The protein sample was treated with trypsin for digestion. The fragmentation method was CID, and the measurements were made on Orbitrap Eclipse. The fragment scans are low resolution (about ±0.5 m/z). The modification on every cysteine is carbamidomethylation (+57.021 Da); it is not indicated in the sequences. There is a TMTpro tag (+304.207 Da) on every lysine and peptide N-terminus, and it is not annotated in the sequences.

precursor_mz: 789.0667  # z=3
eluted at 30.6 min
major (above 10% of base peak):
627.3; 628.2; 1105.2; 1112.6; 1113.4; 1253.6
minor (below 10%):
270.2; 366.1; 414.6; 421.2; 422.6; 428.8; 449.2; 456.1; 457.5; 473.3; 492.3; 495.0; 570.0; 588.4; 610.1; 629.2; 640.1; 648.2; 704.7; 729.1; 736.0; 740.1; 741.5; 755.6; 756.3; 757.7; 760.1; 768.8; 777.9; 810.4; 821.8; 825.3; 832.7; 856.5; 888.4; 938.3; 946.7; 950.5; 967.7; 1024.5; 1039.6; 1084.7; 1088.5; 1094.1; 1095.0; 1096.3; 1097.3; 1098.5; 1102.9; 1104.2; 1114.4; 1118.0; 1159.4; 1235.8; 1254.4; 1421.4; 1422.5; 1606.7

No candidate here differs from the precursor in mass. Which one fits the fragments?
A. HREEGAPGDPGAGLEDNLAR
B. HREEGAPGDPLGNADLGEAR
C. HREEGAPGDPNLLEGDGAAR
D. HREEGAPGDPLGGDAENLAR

Candidate A: HREEGAPGDPGAGLEDNLAR. Count of matched b and y ions: 16 for A, 11 for B, 10 for C and 11 for D.

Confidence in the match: 99%
Matched peaks: {"428.8": "b4++", "473.3": "y4", "588.4": "y5", "627.3": "b9++", "704.7": "b11++", "755.6": "y16++", "938.3": "b16-H2O++", "1096.3": "b19++", "1112.6": "y11", "1113.4": "y11 13C", "1253.6": "b9", "1254.4": "b9 13C"}